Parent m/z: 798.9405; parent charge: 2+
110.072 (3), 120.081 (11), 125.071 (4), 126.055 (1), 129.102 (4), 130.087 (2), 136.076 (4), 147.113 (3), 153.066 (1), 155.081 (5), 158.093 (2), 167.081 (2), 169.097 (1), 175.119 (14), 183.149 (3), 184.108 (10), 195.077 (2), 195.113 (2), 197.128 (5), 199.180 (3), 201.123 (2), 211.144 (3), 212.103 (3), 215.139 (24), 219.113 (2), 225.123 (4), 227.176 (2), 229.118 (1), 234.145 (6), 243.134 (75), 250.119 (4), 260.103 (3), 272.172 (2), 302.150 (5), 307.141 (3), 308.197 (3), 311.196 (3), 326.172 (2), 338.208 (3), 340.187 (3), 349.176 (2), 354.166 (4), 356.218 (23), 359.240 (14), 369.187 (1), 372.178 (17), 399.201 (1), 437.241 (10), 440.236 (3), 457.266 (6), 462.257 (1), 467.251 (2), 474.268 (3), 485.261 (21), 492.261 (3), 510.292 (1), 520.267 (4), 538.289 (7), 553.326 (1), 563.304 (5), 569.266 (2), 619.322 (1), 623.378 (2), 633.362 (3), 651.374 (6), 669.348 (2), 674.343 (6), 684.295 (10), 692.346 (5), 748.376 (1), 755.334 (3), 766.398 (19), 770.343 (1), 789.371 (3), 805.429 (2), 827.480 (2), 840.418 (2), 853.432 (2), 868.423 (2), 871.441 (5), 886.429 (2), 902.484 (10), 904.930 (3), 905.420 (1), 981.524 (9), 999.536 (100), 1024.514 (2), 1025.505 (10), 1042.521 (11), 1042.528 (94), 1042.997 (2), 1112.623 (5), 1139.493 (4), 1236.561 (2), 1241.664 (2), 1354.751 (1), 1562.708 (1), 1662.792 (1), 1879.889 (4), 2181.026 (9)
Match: IEIEIPPIETIDSK (99%)
Molecular formula: C72H121N15O25 | Mass error: +0.4 ppm | Share of listed intensity explained: 53% | Backbone bonds with an ion: 12 of 13 | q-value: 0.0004 | Residues whose order the peaks leave open: I1-E2
Peak labels:
- 147.113: y1
- 234.145: y2
- 349.176: y3
- 462.257: y4
- 563.304: y5
- 692.346: y6
- 805.429: y7
- 902.484: y8
- 999.536: y9
- 1112.623: y10
- 1241.664: y11
- 1354.751: y12
- 243.134: b2
- 356.218: b3
- 485.261: b4
- 129.102: y1-H2O
- 130.087: y1-NH3
- 981.524: y9-H2O
- 225.123: b2-H2O
- 338.208: b3-H2O
- 467.251: b4-H2O
- 215.139: a2
- 457.266: a4
- 183.149: internal IP-CO
- 195.113: internal PP
- 201.123: internal ID-CO
- 211.144: internal IP
- 229.118: internal ID
- 308.197: internal IPP
- 340.187: internal EIP
- 354.166: internal EIE-H2O
- 372.178: internal EIE
- 437.241: internal EIPP
- 538.289: internal PPIET
- 651.374: internal PPIETI
- 669.348: internal PIETID

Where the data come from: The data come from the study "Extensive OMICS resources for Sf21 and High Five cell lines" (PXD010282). The study's record names Spodoptera frugiperda and Trichoplusia ni. Conditions of this sample: strain: Sf21; material: cells; extract: tryptic peptides, high pH reversed-phase prefractionated; method: MaxQuant Andromeda peak list, HCD FTMS. Protease for the digest: trypsin. Fragments with a clear isotope pattern were recalculated as singly charged ions.